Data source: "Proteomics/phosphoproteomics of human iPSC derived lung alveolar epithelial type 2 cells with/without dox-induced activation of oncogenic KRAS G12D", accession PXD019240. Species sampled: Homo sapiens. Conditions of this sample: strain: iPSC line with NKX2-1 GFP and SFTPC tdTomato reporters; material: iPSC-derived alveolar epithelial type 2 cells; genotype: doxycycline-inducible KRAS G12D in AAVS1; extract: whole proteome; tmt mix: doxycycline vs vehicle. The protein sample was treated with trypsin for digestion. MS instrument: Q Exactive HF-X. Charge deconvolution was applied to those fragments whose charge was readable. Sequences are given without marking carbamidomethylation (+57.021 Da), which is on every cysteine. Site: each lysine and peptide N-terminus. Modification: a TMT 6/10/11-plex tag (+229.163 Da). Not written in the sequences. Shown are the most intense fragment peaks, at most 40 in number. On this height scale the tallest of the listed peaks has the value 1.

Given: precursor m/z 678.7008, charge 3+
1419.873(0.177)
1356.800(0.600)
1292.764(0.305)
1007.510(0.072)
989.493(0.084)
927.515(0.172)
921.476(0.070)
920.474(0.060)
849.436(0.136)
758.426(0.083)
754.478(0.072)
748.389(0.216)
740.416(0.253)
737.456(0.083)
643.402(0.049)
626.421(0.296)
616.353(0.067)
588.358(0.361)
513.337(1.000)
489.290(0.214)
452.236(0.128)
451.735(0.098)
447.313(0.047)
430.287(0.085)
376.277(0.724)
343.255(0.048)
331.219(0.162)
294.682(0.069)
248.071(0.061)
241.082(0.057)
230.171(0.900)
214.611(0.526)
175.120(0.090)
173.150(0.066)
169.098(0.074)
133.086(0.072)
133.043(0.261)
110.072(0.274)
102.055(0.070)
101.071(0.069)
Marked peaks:
y1+ +K: 376.28
y2+ +H: 513.34
y3+ +L: 626.42
y4+ +Q: 754.48
b3+ +GTT: 489.29
b4+ +V: 588.36
b5+ +C: 748.39
b6+ +T: 849.44
b7+ +A: 920.47
b8+ +S: 1007.51
y4-NH3+: 737.46
b8-H2O+: 989.49
int(SC): 248.07
immonium Q: 101.07
immonium H: 110.07
immonium C(cam): 133.04
whole tag: 230.17
Peptide: GTTVCTASCLQLHK
Assignment confidence: 98%
Monoisotopic mass: 2033.0804 Da
Precursor error: +0.1 ppm
Matched intensity: 59%
Cleavages seen: 10 of 13
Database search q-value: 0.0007
Precursor neutral mass: 2033.081 Da
Order not fixed by the main ion series: G1-T3, C9-L10